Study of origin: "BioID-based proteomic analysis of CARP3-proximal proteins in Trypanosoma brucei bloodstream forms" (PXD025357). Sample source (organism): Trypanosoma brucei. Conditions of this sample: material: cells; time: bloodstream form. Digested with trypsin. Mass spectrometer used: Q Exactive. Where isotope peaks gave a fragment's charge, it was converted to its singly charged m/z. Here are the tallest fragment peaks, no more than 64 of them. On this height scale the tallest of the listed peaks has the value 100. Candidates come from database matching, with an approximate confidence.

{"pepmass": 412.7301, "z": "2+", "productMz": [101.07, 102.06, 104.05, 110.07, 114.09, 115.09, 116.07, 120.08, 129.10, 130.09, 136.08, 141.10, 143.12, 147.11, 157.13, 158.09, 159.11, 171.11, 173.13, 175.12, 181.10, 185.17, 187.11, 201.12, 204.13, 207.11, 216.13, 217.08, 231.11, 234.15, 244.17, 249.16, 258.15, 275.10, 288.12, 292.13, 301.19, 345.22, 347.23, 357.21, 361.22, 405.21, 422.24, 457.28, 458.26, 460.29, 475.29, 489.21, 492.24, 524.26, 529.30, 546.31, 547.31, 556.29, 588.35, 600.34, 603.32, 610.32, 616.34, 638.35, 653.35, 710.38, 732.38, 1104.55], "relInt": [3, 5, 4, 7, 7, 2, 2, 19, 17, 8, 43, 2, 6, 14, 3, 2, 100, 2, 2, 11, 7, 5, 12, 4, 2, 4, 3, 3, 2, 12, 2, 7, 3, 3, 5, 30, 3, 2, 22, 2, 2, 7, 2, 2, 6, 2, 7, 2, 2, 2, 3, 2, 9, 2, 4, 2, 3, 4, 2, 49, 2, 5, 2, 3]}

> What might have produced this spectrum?
SVYQLSK [0.99]

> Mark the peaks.
  159.11 a2
  638.35 y5
  136.08 imm Y
  292.13 internal YQ
  347.23 y3
  129.10 y1-H2O
  147.11 y1
  234.15 y2
  187.11 b2
  130.09 y1-NH3
  405.21 internal YQL
  475.29 y4
  458.26 y4-NH3
  201.12 internal LS
  101.07 imm Q
  216.13 y2-H2O
  173.13 internal LS-CO
  457.28 y4-H2O
  492.24 internal YQLS